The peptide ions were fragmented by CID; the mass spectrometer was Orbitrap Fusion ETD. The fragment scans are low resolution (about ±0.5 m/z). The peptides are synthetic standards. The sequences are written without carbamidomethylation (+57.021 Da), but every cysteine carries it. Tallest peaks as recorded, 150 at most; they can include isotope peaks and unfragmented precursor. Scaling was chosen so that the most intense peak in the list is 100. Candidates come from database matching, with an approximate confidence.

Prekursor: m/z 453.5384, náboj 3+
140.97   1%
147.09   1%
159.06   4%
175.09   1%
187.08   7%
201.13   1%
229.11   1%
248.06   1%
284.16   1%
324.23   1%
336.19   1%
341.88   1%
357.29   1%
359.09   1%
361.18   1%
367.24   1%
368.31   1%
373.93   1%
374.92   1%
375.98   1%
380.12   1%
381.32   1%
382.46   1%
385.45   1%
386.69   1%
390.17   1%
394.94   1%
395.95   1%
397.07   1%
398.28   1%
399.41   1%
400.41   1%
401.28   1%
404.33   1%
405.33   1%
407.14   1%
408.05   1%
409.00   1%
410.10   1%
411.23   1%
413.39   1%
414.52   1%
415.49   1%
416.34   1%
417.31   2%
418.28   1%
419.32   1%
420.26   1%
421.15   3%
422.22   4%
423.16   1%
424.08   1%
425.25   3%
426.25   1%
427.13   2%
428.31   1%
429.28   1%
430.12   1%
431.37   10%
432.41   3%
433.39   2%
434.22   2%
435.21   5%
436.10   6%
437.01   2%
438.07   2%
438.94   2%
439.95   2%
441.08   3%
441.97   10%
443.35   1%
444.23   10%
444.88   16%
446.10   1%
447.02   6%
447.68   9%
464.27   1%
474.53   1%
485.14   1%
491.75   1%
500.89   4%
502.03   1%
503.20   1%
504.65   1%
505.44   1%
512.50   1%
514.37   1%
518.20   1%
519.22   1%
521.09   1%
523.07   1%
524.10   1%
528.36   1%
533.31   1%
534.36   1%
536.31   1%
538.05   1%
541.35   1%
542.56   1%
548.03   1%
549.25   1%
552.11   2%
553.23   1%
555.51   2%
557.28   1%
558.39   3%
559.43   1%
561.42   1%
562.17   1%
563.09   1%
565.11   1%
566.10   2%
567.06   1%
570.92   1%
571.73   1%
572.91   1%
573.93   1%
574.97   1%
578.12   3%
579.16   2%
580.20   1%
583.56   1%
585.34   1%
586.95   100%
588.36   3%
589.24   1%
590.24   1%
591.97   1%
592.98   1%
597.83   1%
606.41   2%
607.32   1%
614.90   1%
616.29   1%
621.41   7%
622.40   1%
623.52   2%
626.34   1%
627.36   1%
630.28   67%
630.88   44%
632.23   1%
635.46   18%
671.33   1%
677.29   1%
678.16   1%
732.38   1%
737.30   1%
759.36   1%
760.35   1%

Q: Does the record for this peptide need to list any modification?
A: No, nothing to report.

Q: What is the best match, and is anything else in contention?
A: VSGDEAENCIHK
Probability: 99%

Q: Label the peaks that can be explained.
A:
ion	m/z
y7++	436.10
y8++	500.89
y9++	558.39
y10++	586.95
y11++	630.28
b2	187.08
y11-H2O++	621.41
a2	159.06
precursor-H2O+++	447.68

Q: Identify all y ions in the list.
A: y7, y8, y9, y10 and y11.

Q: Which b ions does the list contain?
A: b2.